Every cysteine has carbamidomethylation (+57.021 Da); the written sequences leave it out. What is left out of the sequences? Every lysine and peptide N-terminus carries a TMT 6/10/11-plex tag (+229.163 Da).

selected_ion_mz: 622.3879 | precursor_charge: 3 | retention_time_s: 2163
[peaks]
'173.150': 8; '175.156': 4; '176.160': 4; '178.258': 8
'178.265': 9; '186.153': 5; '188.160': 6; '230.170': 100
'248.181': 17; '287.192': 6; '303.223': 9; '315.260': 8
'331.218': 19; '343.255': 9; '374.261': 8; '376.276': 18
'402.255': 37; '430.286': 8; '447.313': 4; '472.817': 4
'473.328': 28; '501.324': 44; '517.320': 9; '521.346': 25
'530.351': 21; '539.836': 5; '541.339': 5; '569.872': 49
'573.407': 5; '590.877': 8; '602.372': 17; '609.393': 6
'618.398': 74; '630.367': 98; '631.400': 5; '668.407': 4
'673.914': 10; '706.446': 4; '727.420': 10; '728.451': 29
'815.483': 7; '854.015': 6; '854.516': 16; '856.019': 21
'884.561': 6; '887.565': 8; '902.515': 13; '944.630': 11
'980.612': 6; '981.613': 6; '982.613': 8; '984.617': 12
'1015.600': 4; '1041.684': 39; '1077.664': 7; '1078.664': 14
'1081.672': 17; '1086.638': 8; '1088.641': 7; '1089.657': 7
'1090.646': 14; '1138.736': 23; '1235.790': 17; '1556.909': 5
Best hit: TAVEPPPGKGPK
Confidence: 99%
Runners-up: n/a
Modified residues: only the fixed ones; Chemical formula: C77[13C]12H148N17[15N]3O22; Monoisotopic mass: 1864.1391 Da; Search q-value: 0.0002; Observed mass: 1864.142 Da; Order not shown by the fragments: G8-K9
Assigned peaks:
* 230.170 = whole tag
* 303.223 = a1
* 331.218 = b1
* 374.261 = a2
* 376.276 = y1
* 402.255 = b2
* 472.817 = y5++
* 473.328 = y2
* 501.324 = b3
* 521.346 = y6++
* 530.351 = y3
* 569.872 = y7++
* 602.372 = a4
* 609.393 = internal-PPGK
* 618.398 = y8++
* 630.367 = b4
* 668.407 = b9++
* 673.914 = y9-H2O++
* 706.446 = internal-PPPGK
* 727.420 = b5
* 944.630 = y5
* 1041.684 = y6
* 1138.736 = y7
* 1235.790 = y8

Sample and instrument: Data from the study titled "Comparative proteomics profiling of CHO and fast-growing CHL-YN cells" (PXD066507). Sample origin: Cricetulus griseus. Experimental condition: tmt channels: CHO-K1-IgG cells, CHL-YN-IgG cells, lung tissue (triplicates); fraction: 12. Digest: trypsin. Spectra from Orbitrap Fusion Lumos, fragmentation method HCD.